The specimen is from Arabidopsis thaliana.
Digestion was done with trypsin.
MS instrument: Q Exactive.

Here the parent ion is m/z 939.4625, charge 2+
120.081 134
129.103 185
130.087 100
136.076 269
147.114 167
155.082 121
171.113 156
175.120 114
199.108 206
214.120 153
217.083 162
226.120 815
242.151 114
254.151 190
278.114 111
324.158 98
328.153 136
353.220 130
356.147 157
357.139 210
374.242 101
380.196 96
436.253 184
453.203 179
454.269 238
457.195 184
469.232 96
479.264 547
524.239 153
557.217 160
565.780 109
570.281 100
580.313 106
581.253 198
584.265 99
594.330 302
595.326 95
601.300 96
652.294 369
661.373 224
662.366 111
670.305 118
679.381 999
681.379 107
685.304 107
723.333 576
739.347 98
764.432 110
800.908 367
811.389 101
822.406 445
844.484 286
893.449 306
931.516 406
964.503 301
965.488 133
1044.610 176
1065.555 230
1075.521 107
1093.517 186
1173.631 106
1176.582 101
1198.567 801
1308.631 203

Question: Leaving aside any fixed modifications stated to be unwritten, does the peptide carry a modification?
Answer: Nope.

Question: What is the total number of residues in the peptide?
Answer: 18 residues in total.

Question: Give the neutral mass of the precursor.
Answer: 1876.910 Da; that is (m/z − 1.00728) times 2.

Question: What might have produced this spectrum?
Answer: TPEELDQTAEAVGYGAVK
Certainty: very high
Not ruled out: none

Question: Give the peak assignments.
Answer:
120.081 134 n/a
129.103 185 y1-H2O
130.087 100 y1-NH3
136.076 269 immonium Y
147.114 167 y1
155.082 121 n/a
171.113 156 a2
175.120 114 n/a
199.108 206 b2
214.120 153 n/a
217.083 162 n/a
226.120 815 n/a
242.151 114 n/a
254.151 190 n/a
278.114 111 internal-GYG
324.158 98 n/a
328.153 136 b3
353.220 130 n/a
356.147 157 internal-PEE
357.139 210 n/a
374.242 101 y4
380.196 96 n/a
436.253 184 n/a
453.203 179 n/a
454.269 238 n/a
457.195 184 b4
469.232 96 internal-PEEL
479.264 547 n/a
524.239 153 n/a
557.217 160 n/a
565.780 109 n/a
570.281 100 b5
580.313 106 n/a
581.253 198 n/a
584.265 99 n/a
594.330 302 y6
595.326 95 n/a
601.300 96 n/a
652.294 369 n/a
661.373 224 n/a
662.366 111 n/a
670.305 118 n/a
679.381 999 n/a
681.379 107 n/a
685.304 107 b6
723.333 576 n/a
739.347 98 n/a
764.432 110 y8
800.908 367 n/a
811.389 101 n/a
822.406 445 n/a
844.484 286 n/a
893.449 306 n/a
931.516 406 n/a
964.503 301 y10
965.488 133 n/a
1044.610 176 n/a
1065.555 230 y11
1075.521 107 n/a
1093.517 186 n/a
1173.631 106 n/a
1176.582 101 y12-NH3
1198.567 801 n/a
1308.631 203 y13

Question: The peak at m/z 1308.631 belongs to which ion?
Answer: The annotation at m/z 1308.631 is y13, which stands for the last 13 residues (DQTAEAVGYGAVK), charge 1+.

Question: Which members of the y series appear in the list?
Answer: y1, y4, y6, y8, y10, y11 and y13.

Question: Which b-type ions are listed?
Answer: b2, b3, b4, b5 and b6.